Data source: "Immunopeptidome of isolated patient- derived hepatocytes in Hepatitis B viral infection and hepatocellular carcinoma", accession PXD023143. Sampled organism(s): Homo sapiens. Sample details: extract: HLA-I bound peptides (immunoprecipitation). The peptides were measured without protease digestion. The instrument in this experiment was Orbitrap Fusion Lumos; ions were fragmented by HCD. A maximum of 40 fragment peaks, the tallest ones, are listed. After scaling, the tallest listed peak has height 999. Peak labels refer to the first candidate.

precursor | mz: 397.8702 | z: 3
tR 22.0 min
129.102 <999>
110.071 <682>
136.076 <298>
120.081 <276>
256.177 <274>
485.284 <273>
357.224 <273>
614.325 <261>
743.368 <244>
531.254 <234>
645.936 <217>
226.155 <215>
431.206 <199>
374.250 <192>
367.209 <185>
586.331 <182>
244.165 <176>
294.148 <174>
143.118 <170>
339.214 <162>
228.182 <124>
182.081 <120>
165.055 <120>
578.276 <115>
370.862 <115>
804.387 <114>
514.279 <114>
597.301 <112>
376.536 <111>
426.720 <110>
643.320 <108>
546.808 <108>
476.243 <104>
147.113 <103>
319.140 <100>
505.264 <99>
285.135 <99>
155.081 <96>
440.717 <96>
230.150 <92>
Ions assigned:
mz,ion
129.102,y1-H2O
110.071,immonium H
120.081,b2-NH3^2+
256.177,b2
485.284,b4
357.224,b3
614.325,b5
431.206,y3
367.209,y3-CH4SO
586.331,a5
294.148,y2
339.214,b3-H2O
228.182,a2
578.276,y4
514.279,y4-CH4SO
597.301,b5-NH3
376.536,parent-CH4SO^3+
643.320,y5-CH4SO
147.113,y1
230.150,y2-CH4SO
Candidate: RVTQEFHM[Oxidation]K
Certainty: secure
Other possibilities: none found
Calculated mass: 1190.5866 Da; Mass error: +1.8 ppm; Bond coverage: 7 of 8; Protein match: Apolipoprotein B-100 (APOB, P04114); Position in protein: 4177-4185; Neutral mass: 1190.589 Da